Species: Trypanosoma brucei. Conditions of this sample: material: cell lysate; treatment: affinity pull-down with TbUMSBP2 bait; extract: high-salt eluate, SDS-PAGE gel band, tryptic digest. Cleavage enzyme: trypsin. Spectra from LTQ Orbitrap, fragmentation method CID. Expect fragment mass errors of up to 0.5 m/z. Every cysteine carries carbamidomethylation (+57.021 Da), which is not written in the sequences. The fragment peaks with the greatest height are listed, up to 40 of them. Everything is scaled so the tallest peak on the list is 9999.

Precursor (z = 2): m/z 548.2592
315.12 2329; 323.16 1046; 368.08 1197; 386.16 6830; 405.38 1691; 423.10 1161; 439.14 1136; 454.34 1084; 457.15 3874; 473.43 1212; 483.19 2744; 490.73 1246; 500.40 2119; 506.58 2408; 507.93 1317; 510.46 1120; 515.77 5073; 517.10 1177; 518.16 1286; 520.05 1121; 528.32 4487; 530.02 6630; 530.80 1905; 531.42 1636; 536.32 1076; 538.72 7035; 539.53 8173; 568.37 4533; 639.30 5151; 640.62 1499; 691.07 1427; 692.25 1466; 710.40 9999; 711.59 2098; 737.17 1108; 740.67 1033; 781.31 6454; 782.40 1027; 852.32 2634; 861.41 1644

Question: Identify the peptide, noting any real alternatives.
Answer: DGAAAAAYNSGK
ID confidence: 0.99

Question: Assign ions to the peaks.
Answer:
710.40 → y7
539.53 → precursor-18^2
386.16 → b5
781.31 → y8
639.30 → y6
568.37 → y5
528.32 → b7
457.15 → b6
852.32 → y9
315.12 → b4
711.59 → y7 iso1
405.38 → y4
490.73 → y11^2
368.08 → b5-18
439.14 → b6-18
782.40 → y8 iso1

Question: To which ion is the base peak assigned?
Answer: What appears at m/z 710.40 is y7, namely the last 7 residues (AAYNSGK), charge 1+.

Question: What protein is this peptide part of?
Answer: Aminopeptidase, putative (Tb11.02.4440, Q385B0), residues 169 to 180.

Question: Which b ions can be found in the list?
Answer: b4, b5, b6 and b7.